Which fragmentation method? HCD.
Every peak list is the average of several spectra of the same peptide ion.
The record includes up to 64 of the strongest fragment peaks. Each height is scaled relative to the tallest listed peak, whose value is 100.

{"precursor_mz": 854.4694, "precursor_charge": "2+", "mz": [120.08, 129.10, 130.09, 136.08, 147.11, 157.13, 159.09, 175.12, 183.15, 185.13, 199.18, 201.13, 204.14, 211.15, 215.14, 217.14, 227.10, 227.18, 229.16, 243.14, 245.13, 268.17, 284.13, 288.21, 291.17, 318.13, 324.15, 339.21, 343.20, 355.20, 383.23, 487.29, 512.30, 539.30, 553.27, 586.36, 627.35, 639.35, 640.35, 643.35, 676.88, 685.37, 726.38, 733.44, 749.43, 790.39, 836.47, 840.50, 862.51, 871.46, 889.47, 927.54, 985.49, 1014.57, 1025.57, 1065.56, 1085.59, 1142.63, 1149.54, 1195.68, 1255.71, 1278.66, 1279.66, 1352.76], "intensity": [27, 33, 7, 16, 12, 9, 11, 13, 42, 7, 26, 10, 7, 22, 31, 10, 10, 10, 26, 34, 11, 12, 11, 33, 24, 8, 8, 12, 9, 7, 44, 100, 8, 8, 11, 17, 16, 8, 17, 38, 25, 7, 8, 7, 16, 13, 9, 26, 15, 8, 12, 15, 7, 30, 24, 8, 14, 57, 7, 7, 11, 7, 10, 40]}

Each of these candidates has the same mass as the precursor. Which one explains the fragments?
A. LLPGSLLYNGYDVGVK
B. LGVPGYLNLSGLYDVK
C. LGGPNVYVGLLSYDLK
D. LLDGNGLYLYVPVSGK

D, namely LLDGNGLYLYVPVSGK. Matches among the b and y ions: 2 for A, 3 for B, 1 for C and 10 for D.

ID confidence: near certain, 99%
What each peak is: [(129.10, "y1-H2O"), (130.09, "y1-NH3"), (136.08, "Imm-Y"), (147.11, "y1"), (199.18, "a2"), (204.14, "y2"), (227.18, "b2"), (291.17, "y3"), (383.23, "internal VPVS"), (487.29, "y5"), (539.30, "internal YLYV"), (553.27, "b6-NH3"), (586.36, "y6"), (749.43, "y7"), (862.51, "y8"), (1025.57, "y9"), (1195.68, "y11")]